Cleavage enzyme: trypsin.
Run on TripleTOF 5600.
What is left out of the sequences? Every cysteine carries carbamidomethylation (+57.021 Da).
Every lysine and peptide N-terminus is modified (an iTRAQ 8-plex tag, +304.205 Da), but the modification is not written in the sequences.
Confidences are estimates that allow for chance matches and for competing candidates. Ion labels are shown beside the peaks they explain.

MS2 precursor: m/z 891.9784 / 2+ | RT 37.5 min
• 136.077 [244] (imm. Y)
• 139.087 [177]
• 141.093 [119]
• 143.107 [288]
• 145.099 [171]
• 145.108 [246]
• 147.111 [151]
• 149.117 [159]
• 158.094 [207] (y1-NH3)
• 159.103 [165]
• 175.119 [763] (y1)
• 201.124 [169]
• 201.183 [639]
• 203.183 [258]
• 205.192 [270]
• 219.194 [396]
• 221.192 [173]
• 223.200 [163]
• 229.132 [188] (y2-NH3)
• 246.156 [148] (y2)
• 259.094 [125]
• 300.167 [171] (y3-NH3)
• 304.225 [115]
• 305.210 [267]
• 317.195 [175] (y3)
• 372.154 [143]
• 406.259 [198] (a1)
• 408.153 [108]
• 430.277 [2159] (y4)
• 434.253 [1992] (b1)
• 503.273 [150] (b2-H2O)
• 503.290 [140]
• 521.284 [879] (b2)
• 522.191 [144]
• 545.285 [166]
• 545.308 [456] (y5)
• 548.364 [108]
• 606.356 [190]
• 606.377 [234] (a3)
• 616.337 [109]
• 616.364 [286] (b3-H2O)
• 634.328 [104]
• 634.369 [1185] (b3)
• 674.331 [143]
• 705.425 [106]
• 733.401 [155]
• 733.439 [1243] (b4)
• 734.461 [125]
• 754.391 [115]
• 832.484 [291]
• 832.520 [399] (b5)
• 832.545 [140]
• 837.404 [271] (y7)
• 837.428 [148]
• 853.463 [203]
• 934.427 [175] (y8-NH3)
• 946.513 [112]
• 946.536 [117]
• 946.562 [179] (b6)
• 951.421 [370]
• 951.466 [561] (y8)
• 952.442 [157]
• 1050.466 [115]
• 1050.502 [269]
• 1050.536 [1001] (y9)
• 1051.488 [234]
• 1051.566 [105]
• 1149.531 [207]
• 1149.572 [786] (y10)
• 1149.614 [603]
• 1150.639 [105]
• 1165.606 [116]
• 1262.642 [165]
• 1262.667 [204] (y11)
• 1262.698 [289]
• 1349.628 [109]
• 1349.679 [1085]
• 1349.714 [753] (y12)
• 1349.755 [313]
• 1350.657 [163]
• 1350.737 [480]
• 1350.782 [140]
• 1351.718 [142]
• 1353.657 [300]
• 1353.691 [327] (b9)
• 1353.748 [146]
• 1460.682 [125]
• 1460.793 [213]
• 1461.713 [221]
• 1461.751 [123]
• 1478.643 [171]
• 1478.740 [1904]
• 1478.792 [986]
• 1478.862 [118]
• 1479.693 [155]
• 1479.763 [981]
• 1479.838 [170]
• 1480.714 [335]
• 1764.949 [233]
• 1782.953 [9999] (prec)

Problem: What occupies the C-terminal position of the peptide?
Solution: R = arginine.

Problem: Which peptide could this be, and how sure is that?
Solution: {"ESLVVNYEDLAAR": 0.99}

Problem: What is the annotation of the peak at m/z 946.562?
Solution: The peak at m/z 946.562 belongs to b6, i.e. the first 6 residues (ESLVVN), charge 1+.